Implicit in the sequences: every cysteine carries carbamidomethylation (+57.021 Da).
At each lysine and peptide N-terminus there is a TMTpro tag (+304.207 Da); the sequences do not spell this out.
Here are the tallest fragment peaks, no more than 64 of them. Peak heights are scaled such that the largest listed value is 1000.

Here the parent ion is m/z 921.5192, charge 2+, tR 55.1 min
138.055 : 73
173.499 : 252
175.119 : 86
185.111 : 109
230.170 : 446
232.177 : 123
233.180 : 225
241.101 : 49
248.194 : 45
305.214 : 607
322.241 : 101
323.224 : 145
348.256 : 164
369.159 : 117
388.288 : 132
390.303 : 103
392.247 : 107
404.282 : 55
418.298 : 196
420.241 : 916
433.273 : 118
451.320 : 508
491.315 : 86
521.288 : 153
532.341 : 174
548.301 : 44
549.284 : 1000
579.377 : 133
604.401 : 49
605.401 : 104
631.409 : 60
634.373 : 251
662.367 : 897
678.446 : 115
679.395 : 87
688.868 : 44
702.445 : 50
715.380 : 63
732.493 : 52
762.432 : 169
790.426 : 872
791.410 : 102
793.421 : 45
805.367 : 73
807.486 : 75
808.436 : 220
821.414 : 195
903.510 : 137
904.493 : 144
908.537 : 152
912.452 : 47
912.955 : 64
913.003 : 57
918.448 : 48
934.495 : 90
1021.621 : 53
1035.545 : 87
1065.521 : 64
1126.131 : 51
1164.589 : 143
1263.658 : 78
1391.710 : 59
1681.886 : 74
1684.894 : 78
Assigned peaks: 305.214: cleaved tag, 390.303: a1, 418.298: b1, 451.320: y1, 532.341: b2, 579.377: y2, 678.446: y3, 793.421: a4, 807.486: y4, 821.414: b4, 908.537: y5, 913.003: precursor-NH3 2+, 934.495: b5, 1021.621: y6, 1035.545: b6, 1164.589: b7, 1263.658: b8, 1391.710: b9
Shortlist:
- LNCEITEVQK (99%)
Modifications: only the fixed ones; Elemental formula: C67[13C]14H138N16[15N]4O25S; Mass error: +1.3 ppm; Bond coverage: 8 of 9; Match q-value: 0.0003; Neutral mass: 1841.024 Da; Residues whose order the peaks leave open: C3-E4

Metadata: This one is from Rattus norvegicus. Recorded for this sample: material: whole brain. The peptides result from digestion with trypsin. MS instrument: Orbitrap Fusion | fragmentation: HCD.